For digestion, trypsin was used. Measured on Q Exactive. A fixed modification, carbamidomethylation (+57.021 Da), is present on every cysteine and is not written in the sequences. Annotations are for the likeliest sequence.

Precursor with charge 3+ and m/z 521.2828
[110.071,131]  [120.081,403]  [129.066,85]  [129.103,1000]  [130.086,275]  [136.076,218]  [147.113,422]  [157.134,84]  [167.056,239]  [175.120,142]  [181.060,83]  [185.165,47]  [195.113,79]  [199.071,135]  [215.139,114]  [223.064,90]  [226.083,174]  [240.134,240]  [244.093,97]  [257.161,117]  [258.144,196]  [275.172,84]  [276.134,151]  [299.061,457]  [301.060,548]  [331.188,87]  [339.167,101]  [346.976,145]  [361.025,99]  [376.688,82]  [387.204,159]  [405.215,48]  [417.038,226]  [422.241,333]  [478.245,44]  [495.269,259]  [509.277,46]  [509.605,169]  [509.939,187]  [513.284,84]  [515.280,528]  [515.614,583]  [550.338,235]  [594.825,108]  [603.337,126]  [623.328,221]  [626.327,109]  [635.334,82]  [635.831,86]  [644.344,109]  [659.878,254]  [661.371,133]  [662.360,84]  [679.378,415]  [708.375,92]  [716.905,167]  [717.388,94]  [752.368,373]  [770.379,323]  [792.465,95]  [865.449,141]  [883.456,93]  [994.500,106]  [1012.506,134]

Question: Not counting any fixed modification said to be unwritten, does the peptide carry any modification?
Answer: No modification to report.

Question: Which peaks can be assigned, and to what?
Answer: y1 +K = 147.113, y2 +Q = 275.172, y3 +F = 422.241, y4 +K = 550.338, y5 +E = 679.378, y6 +I = 792.465, y9^2 +RQE = 603.337, y10^2 +L = 659.878, y11^2 +N = 716.905, b2 +EN = 244.093, b4 +LR = 513.284, b6 +QE = 770.379, b7 +I = 883.456, b8 +E = 1012.506, b10^2 +KF = 644.344, b11^2 +Q = 708.375, y1-H2O = 129.103, y1-NH3 = 130.086, y2-H2O = 257.161, y2-NH3 = 258.144, y3-NH3 = 405.215, y5-H2O = 661.371, y5-NH3 = 662.360, y5-H2O^2 = 331.188, y9-NH3^2 = 594.825, b2-H2O = 226.083, b3-H2O = 339.167, b4-H2O = 495.269, b5-H2O = 623.328, b6-H2O = 752.368, b6-H2O^2 = 376.688, b7-H2O = 865.449, b8-H2O = 994.500, b10-H2O^2 = 635.334, b10-NH3^2 = 635.831, p-H2O^3 = 515.280, p-NH3^3 = 515.614, internal FQ = 276.134, imm(F) = 120.081

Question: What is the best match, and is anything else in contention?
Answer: ENLRQEIEKFQK, 0.99

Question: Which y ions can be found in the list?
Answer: y1, y2, y3, y4, y5, y6, y9, y10 and y11.